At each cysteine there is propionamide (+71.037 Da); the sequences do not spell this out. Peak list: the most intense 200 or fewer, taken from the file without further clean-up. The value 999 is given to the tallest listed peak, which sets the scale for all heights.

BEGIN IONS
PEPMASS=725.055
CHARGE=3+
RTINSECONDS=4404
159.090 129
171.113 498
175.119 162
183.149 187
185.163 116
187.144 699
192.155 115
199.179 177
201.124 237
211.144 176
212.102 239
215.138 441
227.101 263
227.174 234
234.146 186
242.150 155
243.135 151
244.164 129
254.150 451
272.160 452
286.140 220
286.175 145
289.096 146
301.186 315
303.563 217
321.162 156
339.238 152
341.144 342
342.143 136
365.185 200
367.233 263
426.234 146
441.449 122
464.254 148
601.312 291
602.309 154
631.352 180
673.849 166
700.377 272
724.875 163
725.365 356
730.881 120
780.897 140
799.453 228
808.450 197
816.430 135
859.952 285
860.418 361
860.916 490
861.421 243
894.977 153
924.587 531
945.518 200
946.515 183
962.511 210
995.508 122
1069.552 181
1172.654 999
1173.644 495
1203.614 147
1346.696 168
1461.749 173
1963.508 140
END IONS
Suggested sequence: AVTIASAVNCPLYVVHVMSK (prob. 0.99)
Modified residues: only the fixed ones
Elemental formula: C97H161N25O27S2
Calculated mass: 2172.1435 Da
Explained intensity: 33%
Bond coverage: 12 of 19
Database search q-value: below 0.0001
Protein match: Dihydropyrimidinase (DPYS, E1BFN6)
Observed mass: 2172.143 Da
Order not fixed by the main ion series: A1-V2, I4-V8, P11-L12, S19-K20
Interpreted peaks:
mz,ion
171.113,b2+
234.146,y2+
244.164,a3+
254.150,b3-H2O+
272.160,b3+
286.175,internal TIA
365.185,y3+
367.233,b4-H2O+
464.254,y4+
601.312,y5+
602.309,y5+ isotope
673.849,y11++
700.377,y6+
730.881,y12++
799.453,y7+
962.511,y8+
1172.654,y10+
1346.696,y11+

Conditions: Organism: Bos taurus. The sample: strain: German Holstein; material: kidney cortex and medulla; medium: total mixed ration, 15% crude protein. The peptides result from digestion with trypsin. Measurements were performed with Q Exactive HF as the instrument.